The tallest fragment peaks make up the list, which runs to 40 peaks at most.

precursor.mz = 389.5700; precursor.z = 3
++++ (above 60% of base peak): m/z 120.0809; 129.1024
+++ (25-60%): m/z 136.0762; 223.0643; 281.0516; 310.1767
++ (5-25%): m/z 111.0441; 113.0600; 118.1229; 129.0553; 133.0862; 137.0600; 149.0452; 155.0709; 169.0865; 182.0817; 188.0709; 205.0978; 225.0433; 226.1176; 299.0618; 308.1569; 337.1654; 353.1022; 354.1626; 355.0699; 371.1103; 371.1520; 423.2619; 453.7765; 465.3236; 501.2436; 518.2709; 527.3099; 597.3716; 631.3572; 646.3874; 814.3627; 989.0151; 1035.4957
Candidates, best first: {"IFNKQILKY": "90%", "LFNKGIAIYK": "5%"}
Calculated monoisotopic mass: 1165.6859 Da; Precursor mass error: +1.9 ppm; Intensity explained: 29%; Cleavages seen: 6 of 8; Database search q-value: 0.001; Organism: Homo sapiens; Order not fixed by the main ion series: N3-Q5
Matched peaks (first sequence): 120.0809 -> immonium F | 136.0762 -> immonium Y | 310.1767 -> y2 | 631.3572 -> b5 | 527.3099 -> y8²⁺ | 518.2709 -> int FNKQ | 182.0817 -> y1 | 453.7765 -> y7²⁺ | 423.2619 -> y3

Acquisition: The sample analysed here came from Homo sapiens. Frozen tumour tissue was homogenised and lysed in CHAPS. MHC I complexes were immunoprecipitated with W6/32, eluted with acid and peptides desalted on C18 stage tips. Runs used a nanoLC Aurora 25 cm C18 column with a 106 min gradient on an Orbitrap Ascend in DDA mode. Experimental condition: material: primary tumor tissue (colon); clinical group: gastrointestinal stromal tumor; extract: HLA class I peptides (W6/32 immunoprecipitation). A protease was not used on the sample before the peptides were measured. Spectrometer: Orbitrap Ascend.